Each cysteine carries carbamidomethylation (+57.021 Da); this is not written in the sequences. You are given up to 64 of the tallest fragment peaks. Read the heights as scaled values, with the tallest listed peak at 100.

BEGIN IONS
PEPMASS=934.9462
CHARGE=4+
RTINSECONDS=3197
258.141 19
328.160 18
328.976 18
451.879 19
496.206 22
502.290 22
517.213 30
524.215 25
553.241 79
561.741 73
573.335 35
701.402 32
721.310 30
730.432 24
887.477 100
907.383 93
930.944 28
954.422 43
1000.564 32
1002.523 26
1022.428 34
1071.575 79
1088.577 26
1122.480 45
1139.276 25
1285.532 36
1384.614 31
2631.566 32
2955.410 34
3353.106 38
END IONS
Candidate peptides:
#1 RCEAFGWNTYVVDGHDVEELCKALWQAQQVK | very likely
Theoretical neutral mass: 3735.7562 Da
Error: -0.1 ppm
Backbone bonds with an ion: 13 of 30
Peaks accounted for:
* 328.160 = internal QAQ
* 502.290 = y4
* 517.213 = b4
* 553.241 = b9-17(2+)
* 561.741 = b9(2+)
* 573.335 = y5
* 701.402 = y6
* 721.310 = b6
* 887.477 = y7
* 907.383 = b7
* 954.422 = b16(2+)
* 1000.564 = y8
* 1071.575 = y9
* 1122.480 = b9
* 1285.532 = b10
* 1384.614 = b11

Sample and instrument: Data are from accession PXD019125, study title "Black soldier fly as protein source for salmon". The material is from Salmo salar. Recorded for this sample: material: skin mucus; time: 7 weeks of feeding. Proteins were subjected to digestion with trypsin. Peptides were fragmented with HCD and the spectra were recorded on Q Exactive.